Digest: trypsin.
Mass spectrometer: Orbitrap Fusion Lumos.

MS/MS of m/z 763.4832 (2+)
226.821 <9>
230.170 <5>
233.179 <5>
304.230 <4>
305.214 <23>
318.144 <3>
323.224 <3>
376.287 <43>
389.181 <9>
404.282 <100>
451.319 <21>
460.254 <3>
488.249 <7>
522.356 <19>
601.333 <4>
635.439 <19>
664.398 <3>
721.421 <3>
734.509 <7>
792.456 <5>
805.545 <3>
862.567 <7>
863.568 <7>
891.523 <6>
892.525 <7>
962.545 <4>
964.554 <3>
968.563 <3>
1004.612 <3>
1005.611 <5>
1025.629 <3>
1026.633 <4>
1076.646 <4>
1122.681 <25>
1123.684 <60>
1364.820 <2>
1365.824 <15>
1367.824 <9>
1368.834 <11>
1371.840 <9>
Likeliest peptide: (+304.21)-VPYGAVLAK(+304.21)
Confidence in the match: 0.99
Lower-ranked matches: none
Modifications: a TMTpro tag on the N-terminus and a TMTpro tag on K9
Formula: C60[13C]14H122N12[15N]4O17
Error: -0.4 ppm
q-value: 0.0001
Observed mass: 1524.952 Da
Order not fixed by the main ion series: none
Ion assignments: 451.319 [y1] | 522.356 [y2] | 635.439 [y3] | 734.509 [y4] | 805.545 [y5] | 862.567 [y6] | 1025.629 [y7] | 1122.681 [y8] | 404.282 [b1] | 664.398 [b3] | 721.421 [b4] | 792.456 [b5] | 891.523 [b6] | 1004.612 [b7] | 376.287 [a1] | 318.144 [internal-PYG] | 389.181 [internal-PYGA] | 488.249 [internal-PYGAV] | 601.333 [internal-PYGAVL] | 305.214 [tag ion] | 863.568 [y6 isotope] | 892.525 [b6 isotope]